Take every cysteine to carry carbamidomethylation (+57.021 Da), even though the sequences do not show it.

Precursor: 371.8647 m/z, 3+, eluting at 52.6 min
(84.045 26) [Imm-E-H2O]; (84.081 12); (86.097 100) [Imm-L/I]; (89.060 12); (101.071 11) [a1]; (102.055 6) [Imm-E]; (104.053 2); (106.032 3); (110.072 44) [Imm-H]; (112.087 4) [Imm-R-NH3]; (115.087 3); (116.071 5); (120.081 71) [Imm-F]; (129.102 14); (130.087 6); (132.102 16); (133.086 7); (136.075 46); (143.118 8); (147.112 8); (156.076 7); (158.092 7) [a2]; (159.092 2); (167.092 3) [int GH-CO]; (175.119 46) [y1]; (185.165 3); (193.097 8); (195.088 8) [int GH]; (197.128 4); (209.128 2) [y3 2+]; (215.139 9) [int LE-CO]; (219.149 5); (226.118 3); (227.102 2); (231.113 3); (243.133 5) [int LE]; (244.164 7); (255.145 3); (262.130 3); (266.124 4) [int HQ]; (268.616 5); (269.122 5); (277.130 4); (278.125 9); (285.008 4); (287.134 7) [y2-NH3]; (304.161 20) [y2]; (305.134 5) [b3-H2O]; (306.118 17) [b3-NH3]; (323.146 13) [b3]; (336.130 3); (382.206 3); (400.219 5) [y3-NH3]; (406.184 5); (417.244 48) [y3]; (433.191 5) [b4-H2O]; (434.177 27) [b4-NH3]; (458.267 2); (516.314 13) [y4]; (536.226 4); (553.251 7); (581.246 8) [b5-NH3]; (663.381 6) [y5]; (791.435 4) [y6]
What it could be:
  QGHQFVLER [confident]
Modified residues: none; Precursor error: -0.4 ppm; Share of listed intensity explained: 68%; Cleavages seen: 6 of 8; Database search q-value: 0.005; From protein: Beta-crystallin A4 (cryba4, Q52JI7); Taxon: Danio rerio; Neutral mass: 1112.572 Da

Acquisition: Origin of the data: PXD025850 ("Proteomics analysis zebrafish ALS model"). Taxonomy: Danio rerio. Protein cleavage by trypsin. The experiment used Q Exactive as its mass spectrometer.